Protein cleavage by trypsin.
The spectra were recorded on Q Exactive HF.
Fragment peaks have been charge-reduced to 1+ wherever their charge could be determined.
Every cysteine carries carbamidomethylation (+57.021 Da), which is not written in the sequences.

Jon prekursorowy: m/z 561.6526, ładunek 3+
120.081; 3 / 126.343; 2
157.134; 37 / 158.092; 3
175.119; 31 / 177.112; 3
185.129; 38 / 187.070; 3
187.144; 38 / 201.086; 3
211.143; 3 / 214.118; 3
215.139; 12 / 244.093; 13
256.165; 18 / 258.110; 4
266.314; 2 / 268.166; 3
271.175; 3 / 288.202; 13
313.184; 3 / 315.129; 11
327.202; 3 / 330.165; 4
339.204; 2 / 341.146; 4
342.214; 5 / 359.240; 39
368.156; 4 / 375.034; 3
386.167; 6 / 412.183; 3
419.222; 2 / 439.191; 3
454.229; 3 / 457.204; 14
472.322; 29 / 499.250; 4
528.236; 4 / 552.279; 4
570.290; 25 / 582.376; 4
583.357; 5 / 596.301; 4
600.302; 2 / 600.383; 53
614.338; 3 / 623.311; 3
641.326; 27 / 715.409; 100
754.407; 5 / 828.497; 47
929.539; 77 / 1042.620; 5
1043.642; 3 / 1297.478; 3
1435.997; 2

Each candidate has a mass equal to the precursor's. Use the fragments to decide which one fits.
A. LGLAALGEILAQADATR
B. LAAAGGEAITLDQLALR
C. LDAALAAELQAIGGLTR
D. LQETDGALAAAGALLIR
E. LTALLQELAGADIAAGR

LAAAGGEAITLDQLALR (B).

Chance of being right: 99%
Fragment annotation:
- 157.13: a2
- 158.09: y1-NH3
- 175.12: y1
- 185.13: b2
- 187.07: internal GE
- 187.14: internal IT-CO
- 201.09: internal EA
- 214.12: internal AAA
- 215.14: internal IT
- 244.09: internal DQ
- 256.17: b3
- 258.11: internal GEA
- 271.18: y2-NH3
- 288.20: y2
- 315.13: internal AGGE
- 327.20: b4
- 330.17: internal TLD
- 342.21: y3-NH3
- 359.24: y3
- 472.32: y4
- 552.28: b7-H2O
- 570.29: b7
- 583.36: y5-NH3
- 600.38: y5
- 623.31: b8-H2O
- 641.33: b8
- 715.41: y6
- 754.41: b9
- 828.50: y7
- 929.54: y8
- 1042.62: y9